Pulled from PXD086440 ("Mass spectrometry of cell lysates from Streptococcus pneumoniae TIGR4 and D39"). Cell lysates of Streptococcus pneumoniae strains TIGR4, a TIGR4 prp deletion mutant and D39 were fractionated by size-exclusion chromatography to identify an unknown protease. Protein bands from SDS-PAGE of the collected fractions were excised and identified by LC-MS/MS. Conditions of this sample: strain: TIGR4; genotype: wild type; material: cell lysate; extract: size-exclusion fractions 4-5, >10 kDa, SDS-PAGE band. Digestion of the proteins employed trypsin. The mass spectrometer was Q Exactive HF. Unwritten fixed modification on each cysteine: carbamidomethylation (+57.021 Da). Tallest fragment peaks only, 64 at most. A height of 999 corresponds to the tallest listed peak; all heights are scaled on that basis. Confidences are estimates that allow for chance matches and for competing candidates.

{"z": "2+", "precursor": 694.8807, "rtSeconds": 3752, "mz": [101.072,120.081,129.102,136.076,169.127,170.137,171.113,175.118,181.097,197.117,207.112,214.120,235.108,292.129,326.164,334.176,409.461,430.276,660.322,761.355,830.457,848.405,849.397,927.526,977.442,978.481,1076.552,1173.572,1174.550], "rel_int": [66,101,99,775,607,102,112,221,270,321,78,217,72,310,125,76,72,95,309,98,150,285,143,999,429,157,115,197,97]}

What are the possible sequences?
VAYQPGTLEAIAR
ID confidence: very high

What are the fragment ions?
mz,ion
101.072,immonium Q
136.076,immonium Y
171.113,b2
175.118,y1
334.176,b3
430.276,y4
927.526,y9

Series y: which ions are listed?
y1, y4 and y9.